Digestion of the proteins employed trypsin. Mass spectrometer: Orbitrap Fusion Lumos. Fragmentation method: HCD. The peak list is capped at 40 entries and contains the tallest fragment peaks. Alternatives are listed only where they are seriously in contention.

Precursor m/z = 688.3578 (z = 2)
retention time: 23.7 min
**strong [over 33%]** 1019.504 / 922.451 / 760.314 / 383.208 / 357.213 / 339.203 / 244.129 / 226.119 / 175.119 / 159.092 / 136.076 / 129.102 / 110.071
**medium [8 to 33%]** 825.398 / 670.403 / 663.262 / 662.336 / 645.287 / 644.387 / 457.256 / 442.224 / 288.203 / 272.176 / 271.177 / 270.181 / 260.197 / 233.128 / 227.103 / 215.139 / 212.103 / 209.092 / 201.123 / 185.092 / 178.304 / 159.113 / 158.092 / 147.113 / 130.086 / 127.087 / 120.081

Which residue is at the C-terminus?
The residue is lysine (K).

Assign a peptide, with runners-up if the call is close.
DKLPPYTADDLK 0.99

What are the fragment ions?
129.102 y1-H2O | 130.086 y1-NH3 | 136.076 imm Y | 147.113 y1 | 226.119 b2-H2O | 227.103 b2-NH3 | 244.129 b2 | 260.197 y2 | 339.203 b3-H2O | 357.213 b3 | 645.287 int PPYTAD | 662.336 y6 | 663.262 int PYTADD | 825.398 y7 | 922.451 y8 | 1019.504 y9

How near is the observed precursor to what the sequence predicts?
Calculated m/z 688.3588 implies an error of -1.5 ppm.